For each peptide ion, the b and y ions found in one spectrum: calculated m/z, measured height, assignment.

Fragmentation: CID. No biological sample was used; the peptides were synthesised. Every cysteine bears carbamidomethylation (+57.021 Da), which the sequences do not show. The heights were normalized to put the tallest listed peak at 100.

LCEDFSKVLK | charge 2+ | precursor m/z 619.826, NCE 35
• 260.197: 9 = y2
• 274.122: 28 = b2
• 359.265: 8 = y3
• 361.234: 1 = y6(2+)
• 403.165: 7 = b3
• 418.747: 1 = y7(2+)
• 483.269: 3 = y8(2+)
• 487.360: 7 = y4
• 490.231: 2 = b8(2+)
• 518.192: 12 = b4
• 563.284: 51 = y9(2+)
• 574.392: 24 = y5
• 665.260: 4 = b5
• 721.461: 24 = y6
• 752.292: 3 = b6
• 836.488: 44 = y7
• 880.387: 5 = b7
• 965.530: 100 = y8
• 979.455: 26 = b8
• 1092.539: 32 = b9
• 1125.561: 5 = y9

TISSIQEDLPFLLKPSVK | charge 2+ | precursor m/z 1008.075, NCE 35
• 302.171: 1 = b3
• 333.213: 2 = y3
• 389.203: 1 = b4
• 430.266: 44 = y4
• 502.287: 2 = b5
• 558.361: 29 = y5
• 571.371: 2 = y10(2+)
• 630.346: 3 = b6
• 671.445: 16 = y6
• 693.406: 1 = y12(2+)
• 757.435: 11 = y13(2+)
• 759.388: 4 = b7
• 784.529: 15 = y7
• 793.445: 1 = b14(2+)
• 813.977: 12 = y14(2+)
• 857.493: 18 = y15(2+)
• 874.415: 19 = b8
• 885.488: 1 = b16(2+)
• 931.598: 6 = y8
• 935.022: 3 = b17(2+)
• 987.499: 9 = b9
• 1028.650: 100 = y9
• 1084.552: 2 = b10
• 1141.734: 61 = y10
• 1231.620: 5 = b11
• 1256.761: 36 = y11
• 1344.705: 8 = b12
• 1385.804: 37 = y12
• 1457.789: 12 = b13
• 1513.862: 38 = y13
• 1585.884: 7 = b14
• 1626.947: 3 = y14
• 1713.979: 3 = y15
• 1769.968: 1 = b16
• 1801.011: 4 = y16
• 1869.037: 4 = b17

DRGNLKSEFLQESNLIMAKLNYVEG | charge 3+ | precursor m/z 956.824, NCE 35
• 272.135: 1 = b2
• 304.150: 2 = y3
• 329.157: 1 = b3
• 342.693: 1 = b6(2+)
• 386.209: 1 = b7(2+)
• 443.200: 5 = b4
• 447.240: 1 = y8(2+)
• 450.730: 1 = b8(2+)
• 467.214: 2 = y4
• 524.265: 3 = b9(2+)
• 556.284: 18 = b5
• 569.302: 2 = y10(2+)
• 580.807: 7 = b10(2+)
• 581.257: 7 = y5
• 644.836: 7 = b11(2+)
• 684.379: 14 = b6
• 694.341: 6 = y6
• 709.357: 15 = b12(2+)
• 726.382: 2 = y13(2+)
• 752.873: 9 = b13(2+)
• 771.411: 4 = b7
• 809.895: 30 = b14(2+)
• 822.436: 39 = y7
• 866.437: 71 = b15(2+)
• 893.473: 45 = y8
• 900.453: 16 = b8
• 911.474: 10 = y16(2+)
• 922.979: 100 = b16(2+)
• 988.499: 42 = b17(2+)
• 1024.017: 28 = b18(2+)
• 1024.513: 100 = y9
• 1047.522: 8 = b9
• 1049.530: 3 = y18(2+)
• 1088.065: 28 = b19(2+)
• 1137.597: 42 = y10
• 1144.607: 32 = b20(2+)
• 1157.093: 2 = y20(2+)
• 1160.606: 12 = b10
• 1201.628: 38 = b21(2+)
• 1213.635: 2 = y21(2+)
• 1250.681: 10 = y11
• 1270.657: 2 = y22(2+)
• 1283.160: 49 = b22(2+)
• 1288.664: 6 = b11
• 1299.168: 2 = y23(2+)
• 1332.694: 58 = b23(2+)
• 1364.724: 6 = y12
• 1417.707: 3 = b12
• 1451.756: 7 = y13
• 1504.739: 2 = b13
• 1580.799: 3 = y14
• 1618.782: 1 = b14
• 1708.857: 1 = y15
• 1731.866: 1 = b15
• 1821.942: 1 = y16
• 1844.950: 1 = b16
• 1975.991: 1 = b17

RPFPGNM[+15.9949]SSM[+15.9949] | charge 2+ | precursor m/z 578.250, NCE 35
• 166.053: 5 = y1
• 253.085: 10 = y2
• 254.161: 50 = b2
• 335.177: 1 = b6(2+)
• 340.117: 8 = y3
• 401.230: 100 = b3
• 408.695: 2 = b7(2+)
• 452.211: 2 = b8(2+)
• 487.153: 19 = y4
• 495.727: 7 = b9(2+)
• 498.282: 3 = b4
• 555.304: 5 = b5
• 601.196: 2 = y5
• 658.217: 3 = y6
• 669.347: 8 = b6
• 755.270: 94 = y7
• 816.382: 21 = b7
• 902.338: 51 = y8
• 903.414: 35 = b8
• 990.446: 37 = b9
• 999.391: 1 = y9